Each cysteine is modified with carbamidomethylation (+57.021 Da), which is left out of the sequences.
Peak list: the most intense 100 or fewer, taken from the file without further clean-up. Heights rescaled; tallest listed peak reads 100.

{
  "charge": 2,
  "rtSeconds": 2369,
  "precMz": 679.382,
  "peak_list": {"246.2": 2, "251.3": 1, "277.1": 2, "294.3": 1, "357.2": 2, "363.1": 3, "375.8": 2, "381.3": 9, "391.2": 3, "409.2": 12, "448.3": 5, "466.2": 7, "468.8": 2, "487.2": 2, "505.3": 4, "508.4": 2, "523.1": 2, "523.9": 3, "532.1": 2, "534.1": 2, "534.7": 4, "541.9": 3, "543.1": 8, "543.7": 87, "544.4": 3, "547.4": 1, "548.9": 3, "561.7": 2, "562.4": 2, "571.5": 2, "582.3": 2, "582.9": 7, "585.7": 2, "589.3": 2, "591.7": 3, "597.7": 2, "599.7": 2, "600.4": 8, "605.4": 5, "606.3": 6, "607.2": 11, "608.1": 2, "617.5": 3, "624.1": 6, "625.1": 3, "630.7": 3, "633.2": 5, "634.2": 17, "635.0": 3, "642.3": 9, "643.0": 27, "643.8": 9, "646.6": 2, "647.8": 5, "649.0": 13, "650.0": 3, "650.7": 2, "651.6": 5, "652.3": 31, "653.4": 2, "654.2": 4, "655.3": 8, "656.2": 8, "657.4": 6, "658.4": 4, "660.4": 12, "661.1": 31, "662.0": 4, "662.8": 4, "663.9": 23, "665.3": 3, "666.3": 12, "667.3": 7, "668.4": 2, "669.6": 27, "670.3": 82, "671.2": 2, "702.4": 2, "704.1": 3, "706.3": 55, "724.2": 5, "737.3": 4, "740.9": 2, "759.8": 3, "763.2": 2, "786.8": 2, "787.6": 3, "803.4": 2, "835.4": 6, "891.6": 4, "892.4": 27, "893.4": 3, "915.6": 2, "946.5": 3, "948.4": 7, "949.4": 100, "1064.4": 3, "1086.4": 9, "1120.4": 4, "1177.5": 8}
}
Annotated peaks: y6 = 706.3, y7 = 835.4, y8 = 892.4, y9 = 949.4, y10 = 1086.4, y10^2 = 543.7, y11^2 = 600.4, b4 = 409.2, b5 = 466.2, b6 = 523.1, b7 = 652.3, b11 = 1064.4, b12 = 1177.5, y2-17 = 277.1, b7-18 = 634.2, p-18^2 = 670.3, b7-18 iso1 = 635.0, b7 iso1 = 653.4, y8 iso1 = 893.4
Peptide matches:
  ASLHGGEPTTIIR[Label:13C(6)] 0.99
Mods: a heavy SILAC label on R13
Formula: C52[13C]6H98N18O19
Calculated mass: 1356.7457 Da
Intensity explained: 53%
Bonds covered: 8 of 12
Protein match: Nidogen-1 (Nid1, P10493)
Residues: 1003-1015
Taxon: Mus musculus
Residues whose order the peaks leave open: A1-S2, P8-I11

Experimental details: Sample origin: Mus musculus. The digestion used trypsin. For these measurements the instrument was LTQ Orbitrap. The fragment scans are low resolution (about ±0.5 m/z).